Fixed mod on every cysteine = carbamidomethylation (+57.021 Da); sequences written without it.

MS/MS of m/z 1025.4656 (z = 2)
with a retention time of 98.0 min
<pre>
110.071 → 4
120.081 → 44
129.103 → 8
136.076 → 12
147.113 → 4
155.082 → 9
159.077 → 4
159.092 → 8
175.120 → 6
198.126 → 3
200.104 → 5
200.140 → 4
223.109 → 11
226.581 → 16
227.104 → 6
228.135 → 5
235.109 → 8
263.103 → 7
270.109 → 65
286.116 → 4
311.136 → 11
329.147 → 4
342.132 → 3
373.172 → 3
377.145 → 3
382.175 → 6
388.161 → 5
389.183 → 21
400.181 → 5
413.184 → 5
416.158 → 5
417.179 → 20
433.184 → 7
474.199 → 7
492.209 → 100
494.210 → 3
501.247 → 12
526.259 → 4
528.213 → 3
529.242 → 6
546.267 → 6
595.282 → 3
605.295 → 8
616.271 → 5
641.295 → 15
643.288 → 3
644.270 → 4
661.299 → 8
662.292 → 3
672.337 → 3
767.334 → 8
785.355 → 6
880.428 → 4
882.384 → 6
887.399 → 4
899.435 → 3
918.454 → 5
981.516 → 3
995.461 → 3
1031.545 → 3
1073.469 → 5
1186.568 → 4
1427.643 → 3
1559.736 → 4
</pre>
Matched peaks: 120.08 -> imm. F; 155.08 -> internal PG; 159.09 -> imm. W; 223.11 -> y2; 227.10 -> internal PE; 235.11 -> internal DF-CO; 263.10 -> internal DF; 270.11 -> internal PGD; 286.12 -> b4; 342.13 -> internal DPE; 373.17 -> internal LDGS; 377.15 -> y4-H2O; 413.18 -> internal PEW; 416.16 -> b5-NH3; 417.18 -> internal PGDF; 433.18 -> b5; 474.20 -> y5-H2O; 492.21 -> y5; 528.21 -> internal DPEW; 529.24 -> b6-NH3; 546.27 -> b6; 605.30 -> y6; 641.30 -> internal PEWLD; 643.29 -> b7-H2O; 644.27 -> b7-NH3; 661.30 -> b7; 887.40 -> b9; 1073.47 -> b10; 1186.57 -> b11; 1427.64 -> b14-H2O
ID: GGGNFLDPEWLDGSLPGDFG
Reliability: confident
Modified residues: none
Chemical formula: C93H128N22O31
Calculated mass: 2048.9116 Da
Precursor error: +2.5 ppm
Explained intensity: 66%
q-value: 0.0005
Observed mass: 2048.917 Da
Termini: one end was not made by the enzyme
Residues the ladder does not order: G1-N4, P8-E9, D12-S14, P16-D18, F19-G20

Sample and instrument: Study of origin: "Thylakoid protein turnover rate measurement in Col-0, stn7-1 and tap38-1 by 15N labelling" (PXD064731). Organism of origin: Arabidopsis thaliana. Sample conditions: strain: Col-0; genotype: wild type; treatment: 15N metabolic labelling. For digestion, trypsin was used. Setup: Orbitrap Exploris 240, HCD.